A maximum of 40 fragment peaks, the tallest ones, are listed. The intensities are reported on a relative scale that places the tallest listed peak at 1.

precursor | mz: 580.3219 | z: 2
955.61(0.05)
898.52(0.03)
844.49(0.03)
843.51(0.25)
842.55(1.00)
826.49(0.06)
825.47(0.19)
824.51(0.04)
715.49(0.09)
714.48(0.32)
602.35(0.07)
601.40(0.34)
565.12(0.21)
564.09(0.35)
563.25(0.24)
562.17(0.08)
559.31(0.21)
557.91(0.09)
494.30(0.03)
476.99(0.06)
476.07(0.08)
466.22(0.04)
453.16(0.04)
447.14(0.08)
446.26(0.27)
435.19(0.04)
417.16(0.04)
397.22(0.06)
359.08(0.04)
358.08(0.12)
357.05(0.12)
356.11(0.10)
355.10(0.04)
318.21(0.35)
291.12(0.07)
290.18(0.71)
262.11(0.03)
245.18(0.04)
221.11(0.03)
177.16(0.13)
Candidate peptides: {"[+57.0215]-FLQLPIEDK": 0.85}
Mods: carbamidomethylation on the N-terminus; Formula: C54H86N12O16; Monoisotopic mass: 1158.6285 Da; Intensity explained: 71%; Bonds covered: 5 of 8; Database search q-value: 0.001; From protein: SWI/SNF complex subunit SWI3 (SWI3, P32591); Species: Saccharomyces cerevisiae; Precursor neutral mass: 1158.629 Da
Annotation:
842.55  y(7)
290.18  a(2)
318.21  b(2)
601.40  y(5)
714.48  y(6)
446.26  b(3)
843.51  y(7) 13C
559.31  b(4)
825.47  y(7)-NH3
177.16  a(1)
358.08  y(6)^2
715.49  y(6) 13C
447.14  b(3) 13C
602.35  y(5) 13C
826.49  y(7)-NH3 13C
955.61  y(8)
824.51  y(7)-H2O
245.18  y(2)-NH3
262.11  y(2)
898.52  b(7)

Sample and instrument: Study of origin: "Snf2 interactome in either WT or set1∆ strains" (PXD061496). The sample comes from Saccharomyces cerevisiae. Experimental condition: material: Snf2-GFP affinity purification; extract: GFP nanobody pull-down, in-gel trypsin digest. Digestion was done with trypsin. MS/MS acquired on Orbitrap Fusion. The fragment scans are low resolution (about ±0.5 m/z).